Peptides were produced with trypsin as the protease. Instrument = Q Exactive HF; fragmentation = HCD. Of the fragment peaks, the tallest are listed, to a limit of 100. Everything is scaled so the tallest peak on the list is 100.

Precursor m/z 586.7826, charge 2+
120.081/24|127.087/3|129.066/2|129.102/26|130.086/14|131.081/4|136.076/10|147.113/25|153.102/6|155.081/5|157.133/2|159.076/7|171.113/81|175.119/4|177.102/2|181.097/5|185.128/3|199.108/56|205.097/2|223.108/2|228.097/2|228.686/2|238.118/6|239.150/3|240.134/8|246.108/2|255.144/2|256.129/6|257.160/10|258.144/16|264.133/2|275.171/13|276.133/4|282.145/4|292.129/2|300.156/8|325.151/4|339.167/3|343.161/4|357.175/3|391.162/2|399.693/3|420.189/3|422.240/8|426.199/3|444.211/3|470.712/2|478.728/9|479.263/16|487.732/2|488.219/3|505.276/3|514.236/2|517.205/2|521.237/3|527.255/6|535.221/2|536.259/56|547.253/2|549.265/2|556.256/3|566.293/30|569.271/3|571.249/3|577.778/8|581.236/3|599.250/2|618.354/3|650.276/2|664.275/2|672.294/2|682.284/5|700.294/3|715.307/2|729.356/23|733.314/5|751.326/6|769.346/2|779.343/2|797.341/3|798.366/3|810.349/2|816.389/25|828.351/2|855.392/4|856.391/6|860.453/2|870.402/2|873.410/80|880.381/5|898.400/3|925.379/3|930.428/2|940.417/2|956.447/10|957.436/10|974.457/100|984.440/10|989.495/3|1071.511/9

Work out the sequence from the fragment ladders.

Taking the precursor at m/z 586.7826 with its charge of 2+, we get a neutral mass of 1171.551 Da.

y ladder, read from the C-terminal end, beginning with water plus a proton (19.018):
y1 147.113: +128.095 = K
y2 275.171: +128.058 = Q
y3 422.240: +147.069 = F
y4 479.263: +57.023 = G
y5 566.293: +87.030 = S
y6 729.356: +163.063 = Y
y7 816.389: +87.033 = S
y8 873.410: +57.021 = G
y9 974.457: +101.047 = T
y10 1071.511: +97.054 = P
The whole peptide (MH+) lies 101.05 above the last y ion, matching T

For the b series, read from the N-terminus and start from a proton (1.007):
b2 199.108: +198.101 = perhaps P + T (order unknown)
b3 300.156: +101.048 = T
b4 357.175: +57.019 = G
b5 444.211: +87.036 = S
b 751.326: +307.115 = perhaps C(+57.02) + F (order unknown)
b 898.400: +147.074 = F
Remainder from the last b ion to MH+ minus water: 256.15 = perhaps K + Q (order unknown)

For the matched peptide, TPTGSYSGFQK, the calculated mass is 1171.551 Da.

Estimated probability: 99%
Peak identities: Imm-F at 120.08; y1-H2O at 129.10; y1-NH3 at 130.09; int(TG-CO) at 131.08; Imm-Y at 136.08; y1 at 147.11; int(TG) at 159.08; a2 at 171.11; int(GF-CO) at 177.10; b2-H2O at 181.10; b2 at 199.11; int(GF) at 205.10; int(TGS-H2O) at 228.10; int(PTG-H2O) at 238.12; int(TGS) at 246.11; int(PTG) at 256.13; y2-H2O at 257.16; y2-NH3 at 258.14; y2 at 275.17; int(FQ) at 276.13; b3-H2O at 282.15; int(SGF) at 292.13; b3 at 300.16; b4-H2O at 339.17; int(PTGS) at 343.16; b4 at 357.18; y7-H2O++ at 399.69; int(SGFQ) at 420.19; y3 at 422.24; b5-H2O at 426.20; b5 at 444.21; y9-H2O++ at 478.73; y4 at 479.26; y9++ at 487.73; y10-H2O++ at 527.26; y10++ at 536.26; y5-NH3 at 549.27; y5 at 566.29; precursor-H2O++ at 577.78; y6 at 729.36; b8-H2O at 733.31; b8 at 751.33; y7 at 816.39; y8-H2O at 855.39; y8-NH3 at 856.39; a9 at 870.40; y8 at 873.41; b9-H2O at 880.38; b9 at 898.40; y9-H2O at 956.45; y9-NH3 at 957.44; y9 at 974.46; y10 at 1071.51